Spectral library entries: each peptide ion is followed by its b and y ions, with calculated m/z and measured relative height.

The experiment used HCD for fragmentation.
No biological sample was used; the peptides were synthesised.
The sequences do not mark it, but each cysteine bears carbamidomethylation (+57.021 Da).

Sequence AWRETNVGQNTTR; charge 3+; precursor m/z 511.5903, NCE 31
175.119 20 y1
276.167 8 y2
310.162 3 y5++
377.214 16 y3
379.683 8 b6++
388.206 3 y7++
414.225 3 b3
429.217 7 b7++
457.728 4 b8++
491.257 60 y4
619.316 35 y5
629.302 6 b11++
638.324 11 y11++
644.315 7 b5
676.337 100 y6
731.363 6 y12++
758.358 79 b6
775.406 8 y7
857.426 11 b7
914.448 9 b8

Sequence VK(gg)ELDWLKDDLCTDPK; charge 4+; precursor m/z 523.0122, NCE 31
147.113 10 y1
244.166 100 y2
310.639 1 y5++
342.214 7 b2
350.187 2 b5++
359.193 1 y3
443.227 2 b6++
460.240 23 y4
471.256 8 b3
546.255 4 y9++
584.340 6 b4
602.798 6 y10++
620.271 25 y5
678.843 56 b10++
695.837 5 y11++
699.367 12 b5
735.385 13 b11++
753.351 4 y12++
885.446 7 b6
963.409 3 y8
998.531 8 b7
1091.504 1 y9

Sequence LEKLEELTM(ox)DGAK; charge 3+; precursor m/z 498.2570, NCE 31
147.113 100 y1
243.134 55 b2
275.171 54 y3
319.644 19 y6++
376.186 11 y7++
390.198 44 y4
484.313 20 b4
537.234 74 y5
613.356 39 b5
625.818 54 y11++
690.340 76 y12++
742.398 98 b6
751.365 49 y7
880.408 15 y8
1009.451 16 y9
1122.535 19 y10

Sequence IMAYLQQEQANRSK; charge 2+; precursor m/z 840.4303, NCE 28
234.145 9 y2
245.132 46 b2
316.169 61 b3
390.246 14 y3
479.232 46 b4
504.289 19 y4
544.776 8 y9++
575.326 30 y5
592.316 15 b5
601.318 29 y10++
682.849 51 y11++
703.385 30 y6
718.368 100 y12++
720.375 9 b6
723.862 6 b12++
783.888 37 y13++
832.427 81 y7
848.433 7 b7
960.486 64 y8
1088.544 99 y9
1201.628 61 y10
1364.692 26 y11
1435.729 39 y12

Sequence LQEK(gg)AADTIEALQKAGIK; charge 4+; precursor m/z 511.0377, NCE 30
147.113 28 y1
159.113 2 y3++
242.150 61 b2
260.197 5 y2
307.169 10 b4++
317.218 11 y3
322.708 1 y6++
342.687 14 b5++
357.557 3 y10+++
371.193 14 b3
378.206 8 b6++
379.250 10 y7++
388.255 16 y4
391.240 4 y11+++
414.769 25 y8++
435.719 6 b7++
479.290 67 y9++
486.243 9 b8++
516.350 20 y5
535.832 59 y10++
557.653 12 y15+++
586.356 63 y11++
594.651 32 b16+++
600.667 12 y16+++
607.307 3 b10++
613.330 13 b4
632.346 7 b17+++
642.825 2 b11++
643.353 14 y17+++
643.869 100 y12++
679.388 50 y13++
684.367 17 b5
714.906 30 y14++
755.405 5 b6
757.493 25 y7
828.530 36 y8
835.975 3 y15++
870.432 3 b7
891.473 2 b16++
957.573 43 y9
971.479 4 b8
1070.657 3 y10

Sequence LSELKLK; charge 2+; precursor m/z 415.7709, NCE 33
147.113 27 y1
201.123 27 b2
260.197 16 y2
330.166 13 b3
359.229 6 y6++
388.292 18 y3
501.376 22 y4
571.345 24 b5
630.419 32 y5
684.429 2 b6
717.451 100 y6